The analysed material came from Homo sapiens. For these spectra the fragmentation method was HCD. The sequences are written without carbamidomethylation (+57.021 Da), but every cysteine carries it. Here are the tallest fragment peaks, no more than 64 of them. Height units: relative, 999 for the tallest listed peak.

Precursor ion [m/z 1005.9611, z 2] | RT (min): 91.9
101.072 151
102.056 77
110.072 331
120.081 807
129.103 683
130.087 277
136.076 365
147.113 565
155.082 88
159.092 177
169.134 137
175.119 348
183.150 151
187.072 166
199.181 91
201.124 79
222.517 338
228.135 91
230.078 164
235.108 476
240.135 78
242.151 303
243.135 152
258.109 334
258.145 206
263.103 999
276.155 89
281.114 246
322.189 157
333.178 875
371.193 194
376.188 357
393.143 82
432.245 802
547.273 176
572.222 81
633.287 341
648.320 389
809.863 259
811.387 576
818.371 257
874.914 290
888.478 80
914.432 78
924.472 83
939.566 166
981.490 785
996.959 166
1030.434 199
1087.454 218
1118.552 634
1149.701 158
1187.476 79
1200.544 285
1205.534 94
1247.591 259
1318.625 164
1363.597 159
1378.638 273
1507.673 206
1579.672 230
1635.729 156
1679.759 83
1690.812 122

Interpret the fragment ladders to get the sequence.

Precursor m/z 1005.9611 at 2+ works out to 2009.908 Da neutral mass.

y ladder, starting at 19.018 for water plus a proton, read from the C-terminus:
y1 147.113: +128.095 = K
y2 276.155: +129.042 = E
y3 333.178: +57.023 = G
y4 432.245: +99.067 = V
y5 547.273: +115.028 = D
y6 648.320: +101.047 = T
y7 811.387: +163.067 = Y
y8 924.472: +113.085 = L/I
y9 981.490: +57.018 = G
y10 1118.552: +137.062 = H
y11 1247.591: +129.039 = E
y12 1378.638: +131.047 = M
y13 1507.673: +129.035 = E
y14 1635.729: +128.056 = Q
Between the last y ion and the whole peptide (MH+): 375.19 = unidentified residues

b ions: N-terminus first, starting mass one proton (1.007):
b2 263.103: +262.096 = a gap (could be D + F, or M + M, in either order)
b3 376.188: +113.085 = L/I
b5 633.287: +257.099 = a gap (could be A + W, or C(+57.02) + P, or E + Q, in either order)
b ion 1030.434: +397.147 = unidentified residues
b ion 1087.454: +57.020 = G
b ion 1200.544: +113.090 = L/I
b ion 1363.597: +163.053 = Y
b ion 1579.672: +216.075 = a gap (could be D + T, or E + S, in either order)

Combined: [262.096 Da]LQEMEHGLYTDVGEK. These steps give only the mass of each gap. Read L as L or I.

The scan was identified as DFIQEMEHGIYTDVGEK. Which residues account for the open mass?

262.096 Da is DF, whose residues add up to 262.095.
The whole peptide comes to 2009.904 Da, against 2009.908 measured.

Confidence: 0.99
Ions assigned:
ion	m/z
Imm-Q	101.072
Imm-E	102.056
Imm-H	110.072
Imm-F	120.081
y1-H2O	129.103
y1-NH3	130.087
Imm-Y	136.076
y1	147.113
int GE	187.072
a2	235.108
int IQ	242.151
int QE	258.109
y2-H2O	258.145
b2	263.103
y2	276.155
y3	333.178
int IQE	371.193
b3	376.188
y4	432.245
y5	547.273
b5	633.287
y6	648.320
y14-NH3^2+	809.863
y7	811.387
y14^2+	818.371
y15^2+	874.914
y8	924.472
y9	981.490
prec-H2O^2+	996.959
b8	1030.434
b9	1087.454
y10	1118.552
b10	1200.544
y11	1247.591
b11	1363.597
y12	1378.638
y13	1507.673
b13	1579.672
y14	1635.729